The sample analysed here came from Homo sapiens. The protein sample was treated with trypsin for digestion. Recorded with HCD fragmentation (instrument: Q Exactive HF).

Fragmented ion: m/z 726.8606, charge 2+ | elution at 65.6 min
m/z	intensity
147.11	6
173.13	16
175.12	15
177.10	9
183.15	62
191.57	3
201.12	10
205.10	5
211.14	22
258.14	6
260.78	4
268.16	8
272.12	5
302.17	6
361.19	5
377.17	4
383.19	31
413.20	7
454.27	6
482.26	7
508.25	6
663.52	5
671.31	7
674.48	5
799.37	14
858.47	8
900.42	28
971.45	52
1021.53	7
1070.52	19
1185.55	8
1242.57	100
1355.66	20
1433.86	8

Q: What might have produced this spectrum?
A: PIGDVATQYFADR, secure, 99%

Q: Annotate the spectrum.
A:
175.12 → y1
183.15 → a2
211.14 → b2
268.16 → b3
272.12 → internal GDV
361.19 → y3
383.19 → b4
454.27 → a5
482.26 → b5
508.25 → y4
671.31 → y5
799.37 → y6
900.42 → y7
971.45 → y8
1070.52 → y9
1185.55 → y10
1242.57 → y11
1355.66 → y12

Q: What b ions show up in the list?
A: b2, b3, b4 and b5.